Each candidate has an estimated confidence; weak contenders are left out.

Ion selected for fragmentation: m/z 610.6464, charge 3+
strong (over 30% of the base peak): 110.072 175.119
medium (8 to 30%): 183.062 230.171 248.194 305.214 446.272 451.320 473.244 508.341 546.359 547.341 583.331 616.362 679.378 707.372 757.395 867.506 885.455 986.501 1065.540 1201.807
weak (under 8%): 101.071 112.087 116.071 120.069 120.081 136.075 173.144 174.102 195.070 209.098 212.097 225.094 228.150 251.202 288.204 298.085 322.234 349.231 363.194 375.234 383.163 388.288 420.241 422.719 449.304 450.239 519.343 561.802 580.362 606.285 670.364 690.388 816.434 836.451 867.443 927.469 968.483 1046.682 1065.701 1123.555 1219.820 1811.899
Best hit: [+304.2071]-ELC[+57.0215]HTQSSHASLR
Confidence: 99%
Other possibilities: nothing close
PTMs: a TMTpro tag on the N-terminus and carbamidomethylation on C3 | Theoretical neutral mass: 1828.9175 Da | Mass error: -0.1 ppm | Cleavages seen: 11 of 12 | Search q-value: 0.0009 | Protein match: Ribosome-binding protein 1 (RRBP1, Q9P2E9) | Taxon: Homo sapiens | Precursor neutral mass: 1828.917 Da | Order taken from the database: E1-L2
Ion assignments: {"110.072": "H immonium", "175.119": "y1+", "707.372": "b3+", "757.395": "y7+", "986.501": "y9+", "547.341": "b2+", "885.455": "y8+", "305.214": "cleaved tag", "679.378": "a3+", "446.272": "y4+", "473.244": "b5++", "583.331": "y5+", "927.469": "b5-H2O+", "112.087": "R-NH3 immonium", "670.364": "y6+", "1123.555": "y10+", "375.234": "y3+", "519.343": "a2+", "422.719": "b4++", "867.443": "y8-H2O+", "968.483": "y9-H2O+", "101.071": "Q immonium", "288.204": "y2+"}

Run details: Species sampled: Homo sapiens. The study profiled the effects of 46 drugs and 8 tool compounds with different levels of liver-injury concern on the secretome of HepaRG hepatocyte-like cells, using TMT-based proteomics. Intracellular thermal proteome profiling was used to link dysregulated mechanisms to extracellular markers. Secretome or cell samples prepared by SP3 with trypsin/LysC digestion, TMT or TMTpro labelling, and high-pH reversed-phase fractionation. Nano-LC C18 (50 cm) separation, data-dependent HCD on Q Exactive or Orbitrap Fusion Lumos. Sample details: strain: HepaRG. The digestion used trypsin.